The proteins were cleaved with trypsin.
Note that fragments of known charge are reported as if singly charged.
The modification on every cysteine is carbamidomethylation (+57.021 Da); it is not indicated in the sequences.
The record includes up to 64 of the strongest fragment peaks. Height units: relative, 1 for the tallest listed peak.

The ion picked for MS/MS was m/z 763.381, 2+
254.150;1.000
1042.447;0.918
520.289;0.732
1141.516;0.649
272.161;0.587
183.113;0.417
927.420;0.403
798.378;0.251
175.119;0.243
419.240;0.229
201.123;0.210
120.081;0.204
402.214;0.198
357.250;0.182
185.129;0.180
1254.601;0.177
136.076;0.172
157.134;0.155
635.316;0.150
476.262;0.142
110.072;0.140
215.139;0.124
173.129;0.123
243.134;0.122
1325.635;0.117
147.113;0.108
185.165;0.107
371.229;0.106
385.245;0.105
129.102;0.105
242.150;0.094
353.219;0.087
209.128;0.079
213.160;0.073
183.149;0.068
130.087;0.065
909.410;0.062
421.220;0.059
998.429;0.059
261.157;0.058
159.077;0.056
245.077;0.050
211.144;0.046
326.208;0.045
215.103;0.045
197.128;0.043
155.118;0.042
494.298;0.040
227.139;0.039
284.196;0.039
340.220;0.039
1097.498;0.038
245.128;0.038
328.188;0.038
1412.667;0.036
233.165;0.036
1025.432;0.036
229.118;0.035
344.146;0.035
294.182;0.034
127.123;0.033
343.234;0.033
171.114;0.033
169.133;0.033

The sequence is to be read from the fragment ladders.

Precursor record: m/z 763.381 | charge 2+ | neutral mass 1524.747 Da.

y-ion ladder, read starting at the C-terminus, from H2O plus a proton (19.018):
y1 175.119: +156.101 = R
y3 419.240: +244.121 = a gap that could be F + P, or L/I + M
y4 520.289: +101.049 = T
y5 635.316: +115.027 = D
y6 798.378: +163.062 = Y
y7 927.420: +129.042 = E
y8 1042.447: +115.027 = D
y9 1141.516: +99.069 = V
y10 1254.601: +113.085 = L/I
y11 1325.635: +71.034 = A
y12 1412.667: +87.032 = S
Intact peptide (MH+) less the final y ion: 113.09 = L/I

b series read N-terminus first; origin at a proton (1.007):
b2 201.123: +200.116 = a gap that could be L/I + S, or T + V
b3 272.161: +71.038 = A
b4 385.245: +113.084 = L/I

Together the steps give LSALVDEYDT<244.121>R, with each open stretch written as its mass. L stands for leucine or isoleucine, which have the same mass.

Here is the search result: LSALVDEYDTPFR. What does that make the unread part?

Gap 244.121 -> PF (244.121)
Peptide mass: 1524.746 Da (calculated).

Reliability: 99%
Annotated peaks: 120.081 [immonium F], 136.076 [immonium Y], 157.134 [int AL-CO], 159.077 [int SA], 173.129 [a(2)], 175.119 [y(1)], 183.113 [b(2)-H2O], 185.129 [int AL], 185.165 [int LV-CO], 201.123 [b(2)], 213.160 [int LV], 215.103 [int VD], 245.077 [int DE], 245.128 [int PF], 254.150 [b(3)-H2O], 272.161 [b(3)], 284.196 [int ALV], 328.188 [int LVD], 344.146 [int VDE], 357.250 [a(4)], 371.229 [int SALV], 385.245 [b(4)], 402.214 [y(3)-NH3], 419.240 [y(3)], 520.289 [y(4)], 635.316 [y(5)], 798.378 [y(6)], 909.410 [y(7)-H2O], 927.420 [y(7)], 1042.447 [y(8)], 1141.516 [y(9)], 1254.601 [y(10)], 1325.635 [y(11)], 1412.667 [y(12)]